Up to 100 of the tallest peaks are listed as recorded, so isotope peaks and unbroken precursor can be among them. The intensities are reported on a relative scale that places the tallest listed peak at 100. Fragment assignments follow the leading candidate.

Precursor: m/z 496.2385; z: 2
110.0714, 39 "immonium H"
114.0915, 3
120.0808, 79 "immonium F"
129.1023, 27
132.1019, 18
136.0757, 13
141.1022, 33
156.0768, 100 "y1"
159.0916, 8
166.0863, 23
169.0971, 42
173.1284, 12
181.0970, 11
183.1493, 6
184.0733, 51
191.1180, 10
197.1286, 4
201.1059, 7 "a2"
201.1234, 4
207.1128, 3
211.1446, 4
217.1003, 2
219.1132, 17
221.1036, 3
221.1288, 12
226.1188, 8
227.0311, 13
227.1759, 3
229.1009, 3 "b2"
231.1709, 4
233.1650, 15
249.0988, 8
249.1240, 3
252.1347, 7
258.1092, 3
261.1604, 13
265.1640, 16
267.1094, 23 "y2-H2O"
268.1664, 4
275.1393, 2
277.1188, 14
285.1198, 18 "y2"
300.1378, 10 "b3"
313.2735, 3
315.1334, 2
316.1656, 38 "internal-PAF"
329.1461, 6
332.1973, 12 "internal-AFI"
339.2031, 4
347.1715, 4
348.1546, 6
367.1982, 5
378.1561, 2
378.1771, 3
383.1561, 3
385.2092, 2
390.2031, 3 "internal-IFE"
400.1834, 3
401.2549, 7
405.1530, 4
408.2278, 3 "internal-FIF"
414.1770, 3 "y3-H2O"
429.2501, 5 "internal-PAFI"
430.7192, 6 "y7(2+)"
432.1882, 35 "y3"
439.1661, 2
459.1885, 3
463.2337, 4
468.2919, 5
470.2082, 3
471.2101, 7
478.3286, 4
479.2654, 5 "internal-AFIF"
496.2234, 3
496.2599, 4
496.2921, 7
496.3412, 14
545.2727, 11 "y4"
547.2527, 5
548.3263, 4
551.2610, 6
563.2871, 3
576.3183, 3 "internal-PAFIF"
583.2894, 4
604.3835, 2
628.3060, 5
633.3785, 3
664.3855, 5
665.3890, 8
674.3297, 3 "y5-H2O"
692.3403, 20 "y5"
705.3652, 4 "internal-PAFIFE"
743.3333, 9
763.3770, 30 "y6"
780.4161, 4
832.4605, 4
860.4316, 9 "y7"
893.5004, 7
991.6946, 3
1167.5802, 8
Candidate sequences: {"MPAFIFEH": 0.99}
Modifications: none
Calculated monoisotopic mass: 990.4633 Da
Intensity explained: 43%
Bond coverage: 7 of 7
Protein's organism: Homo sapiens
Neutral mass: 990.462 Da
Residues whose order the peaks leave open: none

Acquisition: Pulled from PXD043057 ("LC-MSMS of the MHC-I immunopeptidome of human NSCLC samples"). Biological source: Homo sapiens. Recorded for this sample: material: lung tumor tissue; clinical group: non-small cell lung carcinoma; extract: MHC class I immunoprecipitation (W6/32), eluted peptides. No digest: the peptides were measured without adding a protease. Recorded on orbitrap.